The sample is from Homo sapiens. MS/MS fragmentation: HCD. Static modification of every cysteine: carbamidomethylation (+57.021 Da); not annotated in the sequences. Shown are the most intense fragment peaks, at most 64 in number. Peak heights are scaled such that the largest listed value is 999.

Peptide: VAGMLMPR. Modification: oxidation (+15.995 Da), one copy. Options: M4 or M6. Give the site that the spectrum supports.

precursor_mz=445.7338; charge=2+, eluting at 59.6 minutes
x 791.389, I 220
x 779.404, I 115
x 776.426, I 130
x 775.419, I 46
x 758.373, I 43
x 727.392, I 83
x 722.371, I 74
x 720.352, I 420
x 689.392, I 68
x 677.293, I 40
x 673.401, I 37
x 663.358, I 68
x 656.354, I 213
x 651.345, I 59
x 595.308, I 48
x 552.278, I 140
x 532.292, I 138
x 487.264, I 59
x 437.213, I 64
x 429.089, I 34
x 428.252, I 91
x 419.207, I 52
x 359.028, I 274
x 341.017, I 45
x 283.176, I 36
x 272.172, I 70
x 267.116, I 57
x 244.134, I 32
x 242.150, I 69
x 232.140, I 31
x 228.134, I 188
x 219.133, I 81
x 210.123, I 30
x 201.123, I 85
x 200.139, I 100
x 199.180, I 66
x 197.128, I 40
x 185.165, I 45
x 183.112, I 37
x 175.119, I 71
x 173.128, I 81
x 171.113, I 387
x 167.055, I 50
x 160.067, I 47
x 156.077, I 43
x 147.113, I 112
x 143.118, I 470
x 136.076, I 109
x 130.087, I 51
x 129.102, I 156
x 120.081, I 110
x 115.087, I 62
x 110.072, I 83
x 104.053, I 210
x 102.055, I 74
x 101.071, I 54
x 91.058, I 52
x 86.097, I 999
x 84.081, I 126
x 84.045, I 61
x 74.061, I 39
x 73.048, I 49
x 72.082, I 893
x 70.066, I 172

VAGMLM[+15.9949]PR, modified at M6. The site that agrees with y3 at 419.207 and y4 at 532.292 is M6 and not M4.

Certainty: 99%
Interpreted peaks: 70.066 (imm. P), 72.082 (imm. V), 86.097 (imm. L/I), 104.053 (imm. M), 143.118 (a2), 171.113 (b2), 175.119 (y1), 200.139 (a3), 210.123 (b3-H2O), 228.134 (b3), 272.172 (y2), 419.207 (y3), 532.292 (y4), 656.354 (y6-CH4SO), 720.352 (y6), 727.392 (y7-CH4SO), 791.389 (y7)